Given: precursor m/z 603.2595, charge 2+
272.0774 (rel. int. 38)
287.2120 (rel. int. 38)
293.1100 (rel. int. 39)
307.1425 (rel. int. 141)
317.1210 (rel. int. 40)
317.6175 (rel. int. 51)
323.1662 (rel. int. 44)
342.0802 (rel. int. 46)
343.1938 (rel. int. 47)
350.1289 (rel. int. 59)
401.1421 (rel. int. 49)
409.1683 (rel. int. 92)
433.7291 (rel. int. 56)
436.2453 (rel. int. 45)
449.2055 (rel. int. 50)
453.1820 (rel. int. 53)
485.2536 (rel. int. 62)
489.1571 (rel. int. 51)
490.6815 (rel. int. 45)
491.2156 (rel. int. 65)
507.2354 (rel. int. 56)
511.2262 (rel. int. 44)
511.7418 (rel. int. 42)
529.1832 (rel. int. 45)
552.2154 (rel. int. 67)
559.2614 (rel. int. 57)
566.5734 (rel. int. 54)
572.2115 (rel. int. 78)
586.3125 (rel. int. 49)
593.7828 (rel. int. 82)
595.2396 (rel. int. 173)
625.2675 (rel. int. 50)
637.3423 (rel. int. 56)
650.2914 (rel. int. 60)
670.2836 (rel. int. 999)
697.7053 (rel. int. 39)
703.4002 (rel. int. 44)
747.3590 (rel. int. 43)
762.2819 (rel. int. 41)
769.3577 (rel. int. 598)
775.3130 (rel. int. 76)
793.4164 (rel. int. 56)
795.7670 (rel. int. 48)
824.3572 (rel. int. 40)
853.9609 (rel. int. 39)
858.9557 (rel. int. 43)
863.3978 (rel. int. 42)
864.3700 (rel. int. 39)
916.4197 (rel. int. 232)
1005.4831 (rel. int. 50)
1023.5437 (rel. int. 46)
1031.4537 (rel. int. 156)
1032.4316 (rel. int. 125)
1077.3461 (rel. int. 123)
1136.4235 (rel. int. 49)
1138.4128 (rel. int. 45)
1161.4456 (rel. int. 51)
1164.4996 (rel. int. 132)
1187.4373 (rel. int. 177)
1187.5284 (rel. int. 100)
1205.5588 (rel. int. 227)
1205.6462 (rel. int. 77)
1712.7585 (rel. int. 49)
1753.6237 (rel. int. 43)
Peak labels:
y5 670.2836
y6 769.3577
y7 916.4197
y8 1031.4537
y2 307.1425
Plausible peptides:
#1 SSDFVSFEC(cam)K [confident]
PTMs: carbamidomethylation on C9 | Elemental formula: C52H76N12O19S | Bonds covered: 5 of 9 | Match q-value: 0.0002 | Protein's organism: Mus musculus | Precursor neutral mass: 1204.504 Da

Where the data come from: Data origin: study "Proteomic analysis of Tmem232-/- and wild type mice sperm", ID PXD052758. Species: Mus musculus. Recorded for this sample: material: sperm from caudal epididymis; time: 8 weeks old; multiplexed genotypes: Tmem232 knockout and wild type. The protease here was trypsin. The peptides were measured on timsTOF Pro. Fragments with a clear isotope pattern were recalculated as singly charged ions.